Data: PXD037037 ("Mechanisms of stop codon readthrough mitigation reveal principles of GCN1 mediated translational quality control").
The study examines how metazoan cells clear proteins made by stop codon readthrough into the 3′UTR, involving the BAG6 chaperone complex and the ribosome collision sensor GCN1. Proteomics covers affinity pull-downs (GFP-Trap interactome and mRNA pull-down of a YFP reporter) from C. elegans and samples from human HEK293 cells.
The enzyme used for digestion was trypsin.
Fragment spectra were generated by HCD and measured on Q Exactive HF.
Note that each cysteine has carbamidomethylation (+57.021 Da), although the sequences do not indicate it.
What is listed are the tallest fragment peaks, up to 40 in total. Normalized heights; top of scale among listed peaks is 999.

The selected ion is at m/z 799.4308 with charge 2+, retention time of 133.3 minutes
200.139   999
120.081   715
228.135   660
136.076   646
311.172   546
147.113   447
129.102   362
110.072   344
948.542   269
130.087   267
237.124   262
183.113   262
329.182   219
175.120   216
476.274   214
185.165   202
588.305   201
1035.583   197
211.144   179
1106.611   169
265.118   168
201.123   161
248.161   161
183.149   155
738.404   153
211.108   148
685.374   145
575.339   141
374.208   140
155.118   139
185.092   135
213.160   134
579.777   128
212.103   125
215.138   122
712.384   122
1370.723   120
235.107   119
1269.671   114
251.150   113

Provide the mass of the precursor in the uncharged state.
Taking the proton mass 1.00728 off the m/z and then multiplying by 2 gives 1596.847 Da.

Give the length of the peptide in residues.
It contains 14 residues.

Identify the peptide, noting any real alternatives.
NLTYASPLYVDITK (98%)

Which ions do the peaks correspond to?
129.10 [y1-H2O], 130.09 [y1-NH3], 136.08 [Imm-Y], 147.11 [y1], 183.15 [internal PL-CO], 185.09 [internal SP], 200.14 [a2], 211.11 [b2-NH3], 211.14 [internal PL], 215.14 [internal LT], 228.14 [b2], 235.11 [internal YA], 237.12 [internal TY-CO], 248.16 [y2], 265.12 [internal TY], 311.17 [b3-H2O], 329.18 [b3], 374.21 [internal PLY], 476.27 [y4], 575.34 [y5], 588.31 [internal PLYVD], 738.40 [y6], 948.54 [y8], 1035.58 [y9], 1106.61 [y10], 1269.67 [y11], 1370.72 [y12]

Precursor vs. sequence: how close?
The computed m/z is 799.4272; the error is therefore +4.5 ppm.